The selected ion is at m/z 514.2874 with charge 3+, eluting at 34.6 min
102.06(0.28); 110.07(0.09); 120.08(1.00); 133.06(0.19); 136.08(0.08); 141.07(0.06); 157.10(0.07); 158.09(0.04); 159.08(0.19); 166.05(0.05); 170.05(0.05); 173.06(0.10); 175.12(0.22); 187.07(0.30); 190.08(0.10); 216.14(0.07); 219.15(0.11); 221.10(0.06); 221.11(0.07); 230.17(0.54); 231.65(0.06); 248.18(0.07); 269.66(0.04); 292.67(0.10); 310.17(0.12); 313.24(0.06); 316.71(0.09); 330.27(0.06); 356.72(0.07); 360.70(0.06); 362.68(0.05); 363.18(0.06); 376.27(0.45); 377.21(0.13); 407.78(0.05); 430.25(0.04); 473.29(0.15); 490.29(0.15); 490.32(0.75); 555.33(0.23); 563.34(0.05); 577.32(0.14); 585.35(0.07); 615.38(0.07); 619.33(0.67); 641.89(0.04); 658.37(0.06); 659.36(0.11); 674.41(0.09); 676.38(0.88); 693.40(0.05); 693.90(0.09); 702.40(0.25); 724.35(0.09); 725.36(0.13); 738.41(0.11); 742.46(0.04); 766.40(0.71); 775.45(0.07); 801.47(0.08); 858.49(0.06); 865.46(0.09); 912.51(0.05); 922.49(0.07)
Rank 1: [+229.1629]-M[+15.9949]LEFVGENK[+229.1629], confident
Modified residues: a TMT 6/10/11-plex tag on the N-terminus, oxidation on M1 and a TMT 6/10/11-plex tag on K9; Chemical formula: C63[13C]8H115N13[15N]2O20S; Error: +2.0 ppm; Matched intensity: 70%; From protein: Anti-sigma factor antagonist (DQK91_04905, A0A6P1ZNU3); Observed mass: 1539.840 Da
Annotated peaks:
immonium E: 102.06
immonium F: 120.08
internal VG: 157.10
internal GE-CO: 159.08
internal GE: 187.07
cleaved tag: 230.17
y1: 376.27
b1: 377.21
y2-NH3: 473.29
b2: 490.29
y2: 490.32
b3-CH4SO: 555.33
b3: 619.33
y4-H2O: 658.37
y4-NH3: 659.36
y4: 676.38
b4-CH4SO: 702.40
a4: 738.41
b4: 766.40
y5: 775.45
b5-CH4SO: 801.47
b6-CH4SO: 858.49
b5: 865.46
b6: 922.49

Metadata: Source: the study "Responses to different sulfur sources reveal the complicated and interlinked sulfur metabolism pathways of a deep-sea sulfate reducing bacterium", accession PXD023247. The analysed material came from Oceanidesulfovibrio marinus. A sulfate-reducing bacterium isolated from deep-sea cold seep sediment was grown in sulfate-reducing medium with different added sulfur sources (sulfate, thiosulfate, sulfite, sulfide) or incubated in situ at a cold seep versus the laboratory, and its proteome was compared by TMT-labelled quantitative proteomics. The runs are high-pH reverse-phase fractions of a pooled TMT-labelled peptide mixture. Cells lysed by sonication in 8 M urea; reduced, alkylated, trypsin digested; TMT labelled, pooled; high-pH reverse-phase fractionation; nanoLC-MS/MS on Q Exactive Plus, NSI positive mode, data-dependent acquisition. Recorded for this sample: run type: fraction series; strain: CS1; material: cells. The protease used was trypsin. Run on Q Exactive Plus, fragmented with HCD.